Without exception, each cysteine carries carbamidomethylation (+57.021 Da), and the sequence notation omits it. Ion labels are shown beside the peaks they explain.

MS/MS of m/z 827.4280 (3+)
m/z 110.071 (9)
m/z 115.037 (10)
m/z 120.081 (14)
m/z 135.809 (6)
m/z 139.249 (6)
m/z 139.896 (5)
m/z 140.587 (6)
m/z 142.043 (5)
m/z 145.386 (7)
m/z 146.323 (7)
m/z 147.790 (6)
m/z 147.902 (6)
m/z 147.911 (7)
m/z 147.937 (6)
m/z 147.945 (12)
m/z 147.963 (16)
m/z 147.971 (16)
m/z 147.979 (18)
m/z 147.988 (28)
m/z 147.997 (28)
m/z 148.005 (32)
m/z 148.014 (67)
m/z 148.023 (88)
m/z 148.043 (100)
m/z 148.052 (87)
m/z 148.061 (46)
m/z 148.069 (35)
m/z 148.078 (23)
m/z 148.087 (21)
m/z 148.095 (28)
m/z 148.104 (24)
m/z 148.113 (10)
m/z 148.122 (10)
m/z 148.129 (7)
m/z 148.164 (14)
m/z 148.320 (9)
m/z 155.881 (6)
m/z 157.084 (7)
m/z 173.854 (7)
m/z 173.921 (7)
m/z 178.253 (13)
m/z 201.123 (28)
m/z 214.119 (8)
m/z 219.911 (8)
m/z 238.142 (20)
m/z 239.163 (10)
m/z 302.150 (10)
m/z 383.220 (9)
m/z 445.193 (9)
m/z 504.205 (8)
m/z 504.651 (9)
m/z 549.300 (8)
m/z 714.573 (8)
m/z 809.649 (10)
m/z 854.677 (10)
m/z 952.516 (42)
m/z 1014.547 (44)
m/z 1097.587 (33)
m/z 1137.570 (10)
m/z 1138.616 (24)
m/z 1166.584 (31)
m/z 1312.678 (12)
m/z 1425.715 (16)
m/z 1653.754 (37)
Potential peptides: none found
Observed mass: 2479.262 Da

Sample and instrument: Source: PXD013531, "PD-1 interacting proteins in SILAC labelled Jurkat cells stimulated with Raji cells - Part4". Sample from Homo sapiens. Sample conditions: strain: Jurkat T cells with heavy-labelled Raji B cells; material: PD-1-OST affinity-purified complexes from cell lysate; extract: Strep-Tactin affinity purification. For digestion, trypsin was used. The mass spectrometer used for acquisition was Orbitrap Fusion Lumos. Fragment m/z values are singly charged equivalents where a charge could be assigned, and as recorded otherwise.